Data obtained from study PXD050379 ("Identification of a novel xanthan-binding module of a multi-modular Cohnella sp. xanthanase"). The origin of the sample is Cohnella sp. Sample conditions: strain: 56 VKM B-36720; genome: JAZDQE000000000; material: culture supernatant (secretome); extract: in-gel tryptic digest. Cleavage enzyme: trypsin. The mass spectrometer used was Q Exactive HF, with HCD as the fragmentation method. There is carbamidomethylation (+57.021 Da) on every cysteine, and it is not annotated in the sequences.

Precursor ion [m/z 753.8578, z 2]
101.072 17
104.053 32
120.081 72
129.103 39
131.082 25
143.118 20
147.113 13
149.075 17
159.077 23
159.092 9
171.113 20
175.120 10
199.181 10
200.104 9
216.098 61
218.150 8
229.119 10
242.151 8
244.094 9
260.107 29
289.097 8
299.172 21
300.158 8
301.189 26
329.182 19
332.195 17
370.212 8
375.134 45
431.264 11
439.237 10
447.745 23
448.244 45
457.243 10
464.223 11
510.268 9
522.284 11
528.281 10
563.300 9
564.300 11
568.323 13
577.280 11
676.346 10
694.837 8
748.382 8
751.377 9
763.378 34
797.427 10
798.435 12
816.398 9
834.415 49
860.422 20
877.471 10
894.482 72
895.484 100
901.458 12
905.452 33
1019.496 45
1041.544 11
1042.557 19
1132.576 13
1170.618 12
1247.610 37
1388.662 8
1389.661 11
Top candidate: MQDLNAASVEAAMR
Confidence in the match: firm
Modified residues: none
Mass error: +2.9 ppm
Explained intensity: 32%
Neutral mass: 1505.701 Da
Peak annotations: 834.415: y8 | 1019.496: y10 | 375.134: b3 | 1247.610: y12 | 763.378: y7 | 905.452: y9 | 104.053: imm M | 260.107: b2 | 299.172: internal LNA | 329.182: internal AASV | 101.072: imm Q | 1132.576: y11 | 577.280: y5 | 676.346: y6 | 175.120: y1 | 816.398: y8-H2O | 300.158: internal VEA | 370.212: internal LNAA